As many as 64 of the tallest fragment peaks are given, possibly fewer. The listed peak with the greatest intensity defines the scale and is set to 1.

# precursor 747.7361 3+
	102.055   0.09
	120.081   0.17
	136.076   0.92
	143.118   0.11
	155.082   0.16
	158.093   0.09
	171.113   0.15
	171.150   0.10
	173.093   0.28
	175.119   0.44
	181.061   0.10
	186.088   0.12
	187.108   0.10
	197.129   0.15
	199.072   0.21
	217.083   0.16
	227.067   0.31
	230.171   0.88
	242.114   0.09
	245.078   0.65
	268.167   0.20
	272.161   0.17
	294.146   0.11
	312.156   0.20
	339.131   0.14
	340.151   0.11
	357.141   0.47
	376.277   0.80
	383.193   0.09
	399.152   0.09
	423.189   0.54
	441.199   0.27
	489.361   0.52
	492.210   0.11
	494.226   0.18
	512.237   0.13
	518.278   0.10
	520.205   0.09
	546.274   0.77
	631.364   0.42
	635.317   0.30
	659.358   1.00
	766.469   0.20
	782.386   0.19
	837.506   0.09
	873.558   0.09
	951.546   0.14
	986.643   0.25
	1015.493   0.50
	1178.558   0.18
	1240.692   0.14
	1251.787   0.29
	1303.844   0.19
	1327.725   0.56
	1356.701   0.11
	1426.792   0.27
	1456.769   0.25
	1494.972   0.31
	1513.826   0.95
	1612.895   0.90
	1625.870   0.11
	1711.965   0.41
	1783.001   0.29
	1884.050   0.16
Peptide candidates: {"EDLTAVVSVSTK[TMT6plex]FPAYER": 0.99}
Mods: a TMT 6/10/11-plex tag on K12
Calculated mass: 2240.1892 Da
Precursor mass error: -1.2 ppm
Bond coverage: 12 of 17
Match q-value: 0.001
Species: Homo sapiens
Order not shown by the fragments: E1-D2, T11-K12, P14-E17
Assignments:
102.055: a1
120.081: imm F
136.076: imm Y
143.118: internal AV-CO
155.082: internal TA-H2O
158.093: y1-NH3
171.113: internal AV
173.093: internal TA
175.119: y1
187.108: internal VS
217.083: a2
227.067: b2-H2O
230.171: intact tag
245.078: b2
272.161: internal TAV
340.151: b3-H2O
441.199: b4-H2O
512.237: b5-H2O
635.317: y5
782.386: y6
1240.692: y8
1327.725: y9
1426.792: y10
1513.826: y11
1612.895: y12
1711.965: y13
1783.001: y14
1884.050: y15

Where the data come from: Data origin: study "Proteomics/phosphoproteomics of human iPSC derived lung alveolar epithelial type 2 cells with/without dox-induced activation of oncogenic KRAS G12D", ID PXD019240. Species: Homo sapiens. The sample: strain: iPSC line with NKX2-1 GFP and SFTPC tdTomato reporters; material: iPSC-derived alveolar epithelial type 2 cells; genotype: doxycycline-inducible KRAS G12D in AAVS1; extract: whole proteome; tmt mix: doxycycline vs vehicle. Cleavage enzyme: trypsin. Data were collected on Q Exactive HF-X. Note that fragments of known charge are reported as if singly charged.